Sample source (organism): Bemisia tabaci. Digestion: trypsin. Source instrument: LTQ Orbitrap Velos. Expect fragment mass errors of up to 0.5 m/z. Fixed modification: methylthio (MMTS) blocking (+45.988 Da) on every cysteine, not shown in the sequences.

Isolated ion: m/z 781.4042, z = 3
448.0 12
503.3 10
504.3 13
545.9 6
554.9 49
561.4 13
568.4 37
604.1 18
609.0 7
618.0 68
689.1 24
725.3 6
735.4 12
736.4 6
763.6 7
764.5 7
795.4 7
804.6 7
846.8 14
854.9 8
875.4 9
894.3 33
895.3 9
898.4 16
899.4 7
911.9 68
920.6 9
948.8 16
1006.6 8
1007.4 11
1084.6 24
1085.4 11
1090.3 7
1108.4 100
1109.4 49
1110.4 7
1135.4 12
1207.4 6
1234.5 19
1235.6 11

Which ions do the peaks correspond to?
y10 at 1108.4, b12²⁺ at 618.0, b17-NH3²⁺ or b17-H2O²⁺ at 911.9, y10²⁺ at 554.9, y10 iso1 at 1109.4, b11²⁺ at 568.4, b9 at 894.3, b21²⁺ at 1084.6, b12 at 1234.5, y11²⁺ at 604.1, y8 at 898.4, b18²⁺ at 948.8, b10²⁺ at 504.3, y7 at 735.4, b9²⁺ at 448.0, b11 at 1135.4, b10 at 1007.4, b12 iso1 at 1235.6, y5 at 503.3, b17²⁺ at 920.6, b9 iso1 at 895.3, b19²⁺ at 1006.6, b16²⁺ at 854.9, b12-H2O²⁺ at 609.0, y8 iso1 at 899.4, y10-H2O at 1090.3, b8 at 795.4, b15²⁺ at 804.6, y7 iso1 at 736.4, y11 at 1207.4, y13²⁺ at 725.3

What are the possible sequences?
1. DHGSEVLGVIQVPLYTMGDGVR, probability 90%

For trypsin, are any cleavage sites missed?
No missed sites.

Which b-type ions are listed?
b8, b9, b10, b11, b12, b15, b16, b17, b18, b19 and b21.